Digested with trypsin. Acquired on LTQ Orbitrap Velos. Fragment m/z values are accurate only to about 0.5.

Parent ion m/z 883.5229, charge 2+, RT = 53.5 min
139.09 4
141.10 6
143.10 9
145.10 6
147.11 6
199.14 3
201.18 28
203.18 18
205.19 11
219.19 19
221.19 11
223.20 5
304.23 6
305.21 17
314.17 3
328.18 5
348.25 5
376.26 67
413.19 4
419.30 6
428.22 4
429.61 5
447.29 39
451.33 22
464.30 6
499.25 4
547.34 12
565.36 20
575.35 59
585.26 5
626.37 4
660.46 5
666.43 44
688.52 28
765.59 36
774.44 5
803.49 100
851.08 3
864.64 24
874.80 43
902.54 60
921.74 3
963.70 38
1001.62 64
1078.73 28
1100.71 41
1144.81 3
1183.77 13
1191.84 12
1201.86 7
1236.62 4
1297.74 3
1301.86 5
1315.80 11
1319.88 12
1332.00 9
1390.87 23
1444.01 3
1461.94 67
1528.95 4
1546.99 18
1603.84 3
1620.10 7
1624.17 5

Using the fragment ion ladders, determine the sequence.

The precursor sits at m/z 883.5229 with charge 2+, so the neutral mass is 1765.031 Da.

y series, C-terminal residue first, counted from water plus a proton (19.018):
y1 451.33: +432.31 = K(+304.21)
y2 565.36: +114.03 = N
y3 666.43: +101.07 = T
y4 765.59: +99.16 = V
y5 864.64: +99.05 = V
y6 963.70: +99.06 = V
y7 1078.73: +115.03 = D
y8 1191.84: +113.11 = L/I
y9 1319.88: +128.04 = Q
y10 1390.87: +70.99 = A
Remaining mass between the last y ion and MH+: 375.17 = A with the terminal +304.21

b fragments, read from the N-terminus, starting with one proton (1.007):
b1 376.26: +375.25 = A with the terminal +304.21
b2 447.29: +71.03 = A
b3 575.35: +128.06 = Q
b4 688.52: +113.17 = L/I
b5 803.49: +114.97 = D
b6 902.54: +99.05 = V
b7 1001.62: +99.08 = V
b8 1100.71: +99.09 = V
b9 1201.86: +101.15 = T
b10 1315.80: +113.94 = N
The whole peptide (MH+ - H2O) lies 432.23 above the last b ion, matching K(+304.21)

Peptide match (itraq8)-AAQLDVVVTNK(itraq8); calc. mass 1765.056 Da. These steps cannot tell L from I.

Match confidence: 90%
Labelled peaks: 348.25 a1, 376.26 b1, 419.30 a2, 447.29 b2, 451.33 y1, 547.34 a3 or y2-18, 565.36 y2, 575.35 b3, 666.43 y3, 688.52 b4, 765.59 y4, 803.49 b5, 864.64 y5, 874.80 p-18^2, 902.54 b6, 963.70 y6, 1001.62 b7, 1078.73 y7, 1100.71 b8, 1183.77 b9-18, 1191.84 y8, 1201.86 b9, 1297.74 b10-18, 1301.86 y9-18, 1315.80 b10, 1319.88 y9, 1390.87 y10